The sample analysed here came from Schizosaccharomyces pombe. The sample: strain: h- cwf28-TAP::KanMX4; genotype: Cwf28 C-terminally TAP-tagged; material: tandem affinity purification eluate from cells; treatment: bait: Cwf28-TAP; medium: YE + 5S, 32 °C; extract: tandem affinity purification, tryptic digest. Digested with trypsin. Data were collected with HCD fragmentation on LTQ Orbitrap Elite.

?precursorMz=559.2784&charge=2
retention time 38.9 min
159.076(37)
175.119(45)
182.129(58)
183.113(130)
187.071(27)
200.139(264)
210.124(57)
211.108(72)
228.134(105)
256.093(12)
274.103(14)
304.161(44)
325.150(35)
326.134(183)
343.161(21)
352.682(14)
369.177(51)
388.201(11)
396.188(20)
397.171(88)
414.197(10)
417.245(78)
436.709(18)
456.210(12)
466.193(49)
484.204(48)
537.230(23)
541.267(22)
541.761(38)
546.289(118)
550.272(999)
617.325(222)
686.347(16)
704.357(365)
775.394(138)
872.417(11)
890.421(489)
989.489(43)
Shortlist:
  QVDASAELER (near certain)
Precursor mass error: +1.0 ppm
Bond coverage: 9 of 9
Species: Schizosaccharomyces pombe
What each peak is: 159.076 -> internal AS, 175.119 -> y1, 187.071 -> internal DA, 200.139 -> a2, 210.124 -> b2-H2O, 211.108 -> b2-NH3, 228.134 -> b2, 256.093 -> internal DAS-H2O, 274.103 -> internal DAS, 304.161 -> y2, 325.150 -> b3-H2O, 326.134 -> b3-NH3, 343.161 -> b3, 352.682 -> y6^2, 388.201 -> y7^2, 396.188 -> b4-H2O, 397.171 -> b4-NH3, 414.197 -> b4, 417.245 -> y3, 436.709 -> y8-H2O^2, 484.204 -> b5-NH3, 546.289 -> y4, 550.272 -> precursor-H2O^2, 617.325 -> y5, 686.347 -> y6-H2O, 704.357 -> y6, 775.394 -> y7, 872.417 -> y8-H2O, 890.421 -> y8, 989.489 -> y9